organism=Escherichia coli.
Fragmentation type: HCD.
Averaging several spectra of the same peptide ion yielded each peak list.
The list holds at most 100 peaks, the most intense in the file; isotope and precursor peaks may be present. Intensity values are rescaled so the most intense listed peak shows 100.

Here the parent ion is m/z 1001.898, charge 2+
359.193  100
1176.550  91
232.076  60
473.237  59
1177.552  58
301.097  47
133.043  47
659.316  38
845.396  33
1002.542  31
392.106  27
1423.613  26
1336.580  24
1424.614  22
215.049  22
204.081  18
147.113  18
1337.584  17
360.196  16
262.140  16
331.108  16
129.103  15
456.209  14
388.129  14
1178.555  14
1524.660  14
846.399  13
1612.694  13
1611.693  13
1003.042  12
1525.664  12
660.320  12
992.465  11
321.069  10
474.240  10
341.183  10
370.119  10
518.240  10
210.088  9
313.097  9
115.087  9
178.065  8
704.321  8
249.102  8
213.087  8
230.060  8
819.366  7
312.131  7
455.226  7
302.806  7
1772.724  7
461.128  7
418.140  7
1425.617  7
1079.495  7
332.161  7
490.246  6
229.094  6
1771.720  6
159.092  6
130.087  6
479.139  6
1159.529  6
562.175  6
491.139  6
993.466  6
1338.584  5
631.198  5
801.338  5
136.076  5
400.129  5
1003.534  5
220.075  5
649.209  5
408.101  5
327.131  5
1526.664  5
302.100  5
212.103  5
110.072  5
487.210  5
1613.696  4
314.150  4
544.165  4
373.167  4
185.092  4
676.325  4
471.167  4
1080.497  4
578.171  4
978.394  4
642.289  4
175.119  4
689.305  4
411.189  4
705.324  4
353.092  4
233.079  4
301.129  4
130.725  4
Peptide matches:
1) AC(cam)C(cam)STSC(cam)PSFWWNPDK | near certain
Mods: carbamidomethylation on C2, carbamidomethylation on C3 and carbamidomethylation on C7
Formula: C86H119N23O27S3
Bond coverage: 14 of 15
Protein's organism: Escherichia coli
Order not fixed by the main ion series: A1-C2
Assigned peaks: 129.103 (y1-H2O), 130.087 (y1-NH3), 133.043 (C(cam) immonium), 147.113 (y1), 159.092 (W immonium), 185.092 (int PS), 204.081 (a2), 212.103 (int NP), 213.087 (int PD), 232.076 (b2), 233.079 (b2 iso1), 262.140 (y2), 301.129 (int WN), 314.150 (int PSF-H2O), 321.069 (int C(cam)C(cam)), 327.131 (int NPD), 332.161 (int PSF), 341.183 (y3-H2O), 359.193 (y3), 360.196 (y3 iso1), 373.167 (int WW), 392.106 (b3), 408.101 (int C(cam)C(cam)S), 455.226 (y4-H2O), 456.209 (y4-NH3), 461.128 (b4-H2O), 473.237 (y4), 474.240 (y4 iso1), 479.139 (b4), 487.210 (int WWN), 518.240 (int PSFW), 562.175 (b5-H2O), 642.289 (y5-NH3), 649.209 (b6-H2O), 659.316 (y5), 660.320 (y5 iso1), 704.321 (int PSFWW), 705.324 (int PSFWW iso1), 845.396 (y6), 846.399 (y6 iso1), 992.465 (y7), 993.466 (y7 iso1), 1079.495 (y8), 1080.497 (y8 iso1), 1159.529 (y9-NH3), 1176.550 (y9), 1177.552 (y9 iso1), 1178.555 (y9 iso2), 1336.580 (y10), 1337.584 (y10 iso1), 1338.584 (y10 iso2), 1423.613 (y11), 1424.614 (y11 iso1), 1425.617 (y11 iso2), 1524.660 (y12), 1525.664 (y12 iso1), 1526.664 (y12 iso2), 1611.693 (y13), 1612.694 (y13 iso1), 1613.696 (y13 iso2), 1771.720 (y14), 1772.724 (y14 iso1)